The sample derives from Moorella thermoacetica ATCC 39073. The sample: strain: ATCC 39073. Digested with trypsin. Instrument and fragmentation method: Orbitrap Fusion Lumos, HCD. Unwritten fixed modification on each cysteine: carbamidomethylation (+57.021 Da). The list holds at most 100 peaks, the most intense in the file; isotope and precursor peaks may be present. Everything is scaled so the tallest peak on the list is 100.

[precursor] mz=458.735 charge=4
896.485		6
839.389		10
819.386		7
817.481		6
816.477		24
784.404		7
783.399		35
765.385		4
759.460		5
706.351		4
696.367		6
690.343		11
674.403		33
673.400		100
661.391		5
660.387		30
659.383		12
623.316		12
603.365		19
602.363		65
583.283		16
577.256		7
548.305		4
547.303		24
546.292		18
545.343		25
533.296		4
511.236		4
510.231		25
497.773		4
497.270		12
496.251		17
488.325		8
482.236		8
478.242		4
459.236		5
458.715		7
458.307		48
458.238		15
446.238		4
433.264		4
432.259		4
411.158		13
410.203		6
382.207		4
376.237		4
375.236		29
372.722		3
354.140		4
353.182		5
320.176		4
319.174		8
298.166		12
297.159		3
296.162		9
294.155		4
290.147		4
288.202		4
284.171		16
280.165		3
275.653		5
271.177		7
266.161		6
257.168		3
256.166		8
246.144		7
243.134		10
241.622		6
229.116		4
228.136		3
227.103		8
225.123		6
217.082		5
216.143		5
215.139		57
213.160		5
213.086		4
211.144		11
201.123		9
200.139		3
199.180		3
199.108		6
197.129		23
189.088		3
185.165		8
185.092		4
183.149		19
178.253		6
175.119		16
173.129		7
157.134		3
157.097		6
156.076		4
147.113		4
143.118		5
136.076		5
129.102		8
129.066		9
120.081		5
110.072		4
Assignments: 147.113 y1 +K, 284.171 y2 +H, 496.251 y4 +PD, 583.283 y5 +S, 696.367 y6 +L, 783.399 y7 +S, 896.485 y8 +I, 497.270 y9 2+ +P, 217.082 b2 +SE, 354.140 b3 +H, 411.158 b4 +G, 510.231 b5 +V, 623.316 b6 +I, 839.389 b8 +TD, 129.102 y1-H2O, 266.161 y2-H2O, 478.242 y4-H2O, 765.385 y7-H2O, 706.351 b7-H2O, 189.088 a2, 482.236 a5, 294.155 HGV internal, 110.072 imm H, 497.773 y9 2+ iso1, 511.236 b5 iso1, 784.404 y7 iso1
Putative peptide: SEHGVITDPISLSPDHK
Confidence in the match: 99%
Mods: none
Calculated mass: 1830.9112 Da
Bond coverage: 13 of 16
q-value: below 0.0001
Order not fixed by the main ion series: S1-E2, T7-D8, P14-D15
Another precursor seems to contribute: VGVINLSGR/2 at m/z 457.78, with 157.097 b2, 175.119 y1, 256.166 b3, 319.174 y3, 432.259 y4, 659.383 y6